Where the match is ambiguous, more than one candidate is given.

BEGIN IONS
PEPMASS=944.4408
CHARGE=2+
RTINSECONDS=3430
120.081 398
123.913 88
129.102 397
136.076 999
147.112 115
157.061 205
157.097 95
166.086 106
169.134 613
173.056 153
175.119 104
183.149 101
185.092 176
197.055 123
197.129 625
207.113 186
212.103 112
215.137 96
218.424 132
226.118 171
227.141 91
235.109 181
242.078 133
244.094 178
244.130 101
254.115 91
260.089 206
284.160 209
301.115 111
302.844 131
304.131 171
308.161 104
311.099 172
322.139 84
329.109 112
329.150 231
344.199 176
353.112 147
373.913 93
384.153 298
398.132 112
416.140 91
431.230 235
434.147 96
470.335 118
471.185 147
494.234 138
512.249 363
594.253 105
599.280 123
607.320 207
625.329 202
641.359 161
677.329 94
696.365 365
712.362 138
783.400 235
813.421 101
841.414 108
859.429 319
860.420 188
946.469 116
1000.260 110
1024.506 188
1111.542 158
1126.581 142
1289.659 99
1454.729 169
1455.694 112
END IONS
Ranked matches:
1. GDSSSPVFSPNGDKLAYF - 99%
Chemical formula: C85H122N20O29; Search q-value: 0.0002; Precursor neutral mass: 1886.867 Da; Termini: one end was not made by the enzyme
Ions assigned: Y immonium at 136.076; F immonium at 120.081; internal PNGDK at 512.249; internal PNGD at 384.153; internal SPVF at 431.230; y2 at 329.150; internal SPV at 284.160; b3 at 260.089; internal PNGDKL at 625.329; y9 at 1024.506; internal PVF at 344.199; y13 at 1454.729; y5 at 641.359; y10 at 1111.542; b2 at 173.056; b3-H2O at 242.078; b4-H2O at 329.109; y1 at 166.086; y7 at 813.421; b5 at 434.147; b5-H2O at 416.140

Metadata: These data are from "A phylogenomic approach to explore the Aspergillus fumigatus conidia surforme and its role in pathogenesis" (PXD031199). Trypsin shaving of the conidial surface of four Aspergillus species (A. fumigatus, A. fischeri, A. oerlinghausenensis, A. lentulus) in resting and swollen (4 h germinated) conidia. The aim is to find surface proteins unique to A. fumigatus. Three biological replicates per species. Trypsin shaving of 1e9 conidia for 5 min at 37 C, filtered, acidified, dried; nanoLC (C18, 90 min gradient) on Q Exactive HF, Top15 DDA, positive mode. Experimental condition: material: conidial surface peptides (trypsin shaving); medium: potato dextrose agar. Protein digestion was performed with trypsin. Measurements were performed with Q Exactive HF as the instrument.